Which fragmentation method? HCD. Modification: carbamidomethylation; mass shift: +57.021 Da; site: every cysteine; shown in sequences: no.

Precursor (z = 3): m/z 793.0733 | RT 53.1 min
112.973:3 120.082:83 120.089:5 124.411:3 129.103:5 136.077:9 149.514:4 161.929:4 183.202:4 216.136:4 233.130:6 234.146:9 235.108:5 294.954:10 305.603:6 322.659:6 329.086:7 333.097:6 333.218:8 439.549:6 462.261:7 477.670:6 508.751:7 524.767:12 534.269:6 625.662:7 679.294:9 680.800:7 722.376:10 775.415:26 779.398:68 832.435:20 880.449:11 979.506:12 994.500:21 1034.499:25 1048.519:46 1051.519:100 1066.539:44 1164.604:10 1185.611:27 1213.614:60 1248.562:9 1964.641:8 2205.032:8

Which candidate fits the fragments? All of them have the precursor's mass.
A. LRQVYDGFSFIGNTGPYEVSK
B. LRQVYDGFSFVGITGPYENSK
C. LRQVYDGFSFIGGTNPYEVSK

A - LRQVYDGFSFIGNTGPYEVSK.

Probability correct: 99%
Fragment assignments:
Imm-F 120.082
y1-H2O 129.103
Imm-Y 136.077
y2-H2O 216.136
y2 234.146
int FS 235.108
y3 333.218
y4 462.261
b9-H2O++ 524.767
y6 722.376
b6 775.415
y7 779.398
b7 832.435
y8 880.449
b8 979.506
y9 994.500
y10-NH3 1034.499
b9-H2O 1048.519
y10 1051.519
b9 1066.539
y11 1164.604
a10 1185.611
b10 1213.614